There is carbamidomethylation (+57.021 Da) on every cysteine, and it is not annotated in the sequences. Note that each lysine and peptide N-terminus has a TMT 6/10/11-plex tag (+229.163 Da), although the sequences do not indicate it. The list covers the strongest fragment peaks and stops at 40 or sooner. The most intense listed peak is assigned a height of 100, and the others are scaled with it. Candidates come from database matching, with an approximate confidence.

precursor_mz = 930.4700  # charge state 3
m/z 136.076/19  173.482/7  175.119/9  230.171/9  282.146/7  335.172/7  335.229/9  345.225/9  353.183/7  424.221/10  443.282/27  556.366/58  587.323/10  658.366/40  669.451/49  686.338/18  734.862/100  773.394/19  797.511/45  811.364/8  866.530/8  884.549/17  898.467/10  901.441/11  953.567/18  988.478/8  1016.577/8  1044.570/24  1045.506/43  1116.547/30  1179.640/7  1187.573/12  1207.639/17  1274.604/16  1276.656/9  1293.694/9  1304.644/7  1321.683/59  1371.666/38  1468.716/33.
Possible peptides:
1) NVILQSCYNPPSAAGSQN(deam)AGANAVR (confidence 0.99)
Backbone bonds with an ion: 20 of 24 | Species: Chlamydomonas reinhardtii | Order not shown by the fragments: N1-V2, G20-N22, A23-V24
Explained peaks: imm Y at 136.076 | y1 at 175.119 | whole tag at 230.171 | int PPS at 282.146 | y3 at 345.225 | int PPSA at 353.183 | int PPSAA at 424.221 | b2 at 443.282 | b3 at 556.366 | y6 at 587.323 | y7 at 658.366 | b4 at 669.451 | y15(2+) at 686.338 | y16(2+) at 734.862 | y8 at 773.394 | b5 at 797.511 | b6-H2O at 866.530 | b6 at 884.549 | y9 at 901.441 | y10 at 988.478 | a7 at 1016.577 | b7 at 1044.570 | y11 at 1045.506 | y12 at 1116.547 | a8 at 1179.640 | y13 at 1187.573 | b8 at 1207.639 | y14 at 1274.604 | b9-NH3 at 1304.644 | b9 at 1321.683 | y15 at 1371.666 | y16 at 1468.716

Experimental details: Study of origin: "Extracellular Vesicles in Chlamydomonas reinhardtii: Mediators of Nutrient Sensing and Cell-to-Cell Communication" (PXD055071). The sample comes from Chlamydomonas reinhardtii. Experimental condition: material: extracellular vesicles from culture medium. The proteins underwent trypsin digestion. MS instrument: Orbitrap Fusion | fragmentation: HCD.